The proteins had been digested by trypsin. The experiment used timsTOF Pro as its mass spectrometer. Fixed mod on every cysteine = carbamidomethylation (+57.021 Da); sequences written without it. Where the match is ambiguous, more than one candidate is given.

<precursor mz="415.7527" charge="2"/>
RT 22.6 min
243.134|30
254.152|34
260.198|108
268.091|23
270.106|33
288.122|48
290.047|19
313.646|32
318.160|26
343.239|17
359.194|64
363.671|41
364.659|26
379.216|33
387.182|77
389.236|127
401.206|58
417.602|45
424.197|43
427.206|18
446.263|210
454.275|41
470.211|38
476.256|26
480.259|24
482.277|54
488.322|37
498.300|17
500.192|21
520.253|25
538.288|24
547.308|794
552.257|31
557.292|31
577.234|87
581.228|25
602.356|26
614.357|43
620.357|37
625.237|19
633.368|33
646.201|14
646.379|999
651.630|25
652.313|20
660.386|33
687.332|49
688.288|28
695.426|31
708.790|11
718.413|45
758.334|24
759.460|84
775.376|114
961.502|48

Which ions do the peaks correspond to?
y2 +IK = 260.20, y3 +E = 389.24, y4 +G = 446.26, y5 +T = 547.31, y6 +V = 646.38, y7 +L = 759.46, int EI = 243.13, int TGE = 288.12, int TGEI = 401.21

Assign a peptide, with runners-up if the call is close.
ALVTGEIK, 99%

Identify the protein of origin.
Uncharacterized protein (SAMN05444388_101168, A0A1M5FYG5), residues 77 to 84.

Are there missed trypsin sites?
Missed cleavages: none.

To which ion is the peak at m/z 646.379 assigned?
The peak at m/z 646.379 is assigned to y6, which represents the last 6 residues (VTGEIK), charge 1+.